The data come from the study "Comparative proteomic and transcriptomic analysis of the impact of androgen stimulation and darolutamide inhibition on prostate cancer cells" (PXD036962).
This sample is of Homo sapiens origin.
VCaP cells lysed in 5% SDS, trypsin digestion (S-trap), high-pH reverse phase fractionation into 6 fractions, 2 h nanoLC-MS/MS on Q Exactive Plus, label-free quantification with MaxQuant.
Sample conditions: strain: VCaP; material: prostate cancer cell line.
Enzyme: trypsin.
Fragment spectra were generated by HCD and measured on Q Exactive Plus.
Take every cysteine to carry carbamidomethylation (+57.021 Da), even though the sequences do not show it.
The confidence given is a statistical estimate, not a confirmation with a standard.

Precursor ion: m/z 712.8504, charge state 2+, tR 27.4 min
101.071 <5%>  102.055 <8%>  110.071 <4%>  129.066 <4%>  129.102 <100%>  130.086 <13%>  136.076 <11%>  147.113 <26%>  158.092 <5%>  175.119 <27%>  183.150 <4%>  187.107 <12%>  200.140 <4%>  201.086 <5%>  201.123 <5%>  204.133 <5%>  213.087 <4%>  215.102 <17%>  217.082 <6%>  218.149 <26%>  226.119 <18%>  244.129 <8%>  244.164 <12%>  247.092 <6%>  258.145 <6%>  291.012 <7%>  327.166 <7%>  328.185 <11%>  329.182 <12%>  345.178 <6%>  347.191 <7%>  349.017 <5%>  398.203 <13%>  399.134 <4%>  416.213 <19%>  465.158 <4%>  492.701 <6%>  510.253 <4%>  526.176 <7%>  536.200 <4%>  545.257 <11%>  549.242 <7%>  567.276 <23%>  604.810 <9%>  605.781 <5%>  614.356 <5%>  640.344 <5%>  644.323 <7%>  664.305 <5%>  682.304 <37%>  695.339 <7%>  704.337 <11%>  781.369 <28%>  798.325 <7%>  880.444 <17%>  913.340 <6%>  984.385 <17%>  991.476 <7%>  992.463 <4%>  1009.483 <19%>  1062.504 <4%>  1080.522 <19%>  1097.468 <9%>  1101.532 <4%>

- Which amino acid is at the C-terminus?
  Lysine, written K.

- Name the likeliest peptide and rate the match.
  TDKAEVVN[+0.9840]GYEAK
Match confidence: very strong, 99%
Next best: none in contention

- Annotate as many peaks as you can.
  147.113,y1+
218.149,y2+
347.191,y3+
510.253,y4+
567.276,y5+
682.304,y6+
781.369,y7+
880.444,y8+
1009.483,y9+
1080.522,y10+
604.810,y11++
217.082,b2+
345.178,b3+
416.213,b4+
545.257,b5+
644.323,b6+
129.102,y1-H2O+
130.086,y1-NH3+
200.140,y2-H2O+
201.123,y2-NH3+
329.182,y3-H2O+
991.476,y9-H2O+
992.463,y9-NH3+
1062.504,y10-H2O+
327.166,b3-H2O+
398.203,b4-H2O+
704.337,precursor-NH3++
187.107,internal VN[+0.9840]-CO
201.086,internal AE
215.102,internal VN[+0.9840]
244.129,internal DK
328.185,internal EVV
465.158,internal N[+0.9840]GYE
102.055,imm E
136.076,imm Y

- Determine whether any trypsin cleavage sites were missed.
  1, namely after K3.

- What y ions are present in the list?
  y1, y2, y3, y4, y5, y6, y7, y8, y9, y10 and y11.

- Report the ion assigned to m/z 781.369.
  The ion at m/z 781.369 is y7+, corresponding to the last 7 residues (VNGYEAK), charge 1+.

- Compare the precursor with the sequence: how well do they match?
  Expected m/z 712.8488; deviation +2.2 ppm.